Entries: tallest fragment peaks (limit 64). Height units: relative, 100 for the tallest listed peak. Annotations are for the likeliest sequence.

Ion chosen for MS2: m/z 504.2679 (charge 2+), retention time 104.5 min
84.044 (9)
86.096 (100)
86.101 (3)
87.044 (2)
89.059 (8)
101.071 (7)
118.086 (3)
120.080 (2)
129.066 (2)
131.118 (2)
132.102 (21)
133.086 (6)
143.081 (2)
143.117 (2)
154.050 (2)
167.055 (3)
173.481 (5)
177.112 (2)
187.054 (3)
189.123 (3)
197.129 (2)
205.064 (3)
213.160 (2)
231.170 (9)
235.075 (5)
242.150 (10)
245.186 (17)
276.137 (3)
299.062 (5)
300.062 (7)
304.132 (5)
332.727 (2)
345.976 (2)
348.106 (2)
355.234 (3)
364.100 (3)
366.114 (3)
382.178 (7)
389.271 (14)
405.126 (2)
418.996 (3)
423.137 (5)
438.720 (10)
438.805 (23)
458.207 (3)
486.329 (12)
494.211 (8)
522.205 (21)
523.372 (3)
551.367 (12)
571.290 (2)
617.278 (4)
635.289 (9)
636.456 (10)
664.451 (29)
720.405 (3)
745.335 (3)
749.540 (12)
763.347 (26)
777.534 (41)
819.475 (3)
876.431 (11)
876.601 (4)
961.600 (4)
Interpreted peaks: y(1) +L = 132.102, y(2) +L = 245.186, y(4) +LQ = 486.329, b(2) +SM[Oxidation] = 235.075, b(3) +M = 366.114, b(4) +G = 423.137, b(5) +V = 522.205, b(6) +L = 635.289, b(7) +Q = 763.347, b(8) +L = 876.431, y(3)-H2O = 355.234, b(3)-H2O = 348.106, b(4)-H2O = 405.126, b(5)-CH4SO = 458.207, b(6)-CH4SO = 571.290, b(6)-H2O = 617.278, b(7)-H2O = 745.335, a(5) = 494.211, VL internal = 213.160, LQ internal = 242.150, immonium Q-NH3 = 84.044, immonium L/I = 86.096, immonium Q = 101.071
Match: SM[Oxidation]MGVLQLL - 0.95
PTMs: oxidation on M2 | Mass error: +2.1 ppm | Backbone bonds with an ion: 7 of 8 | Protein match: Ceramide synthase 2 (CERS2, Q96G23) | Taxon: Homo sapiens

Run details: The sample was sourced from Homo sapiens. Recorded for this sample: run type: fraction series; strain: SK-N-MC expressing HLA-A*02:01; material: cells; health: Ewing sarcoma; treatment: interferon gamma; dose: 100 IU/mL; time: 24 h; extract: HLA class I peptides (bb7.2 immunoprecipitation); fraction: 2. Protease: none. Fragment spectra were generated by HCD and measured on Orbitrap Fusion.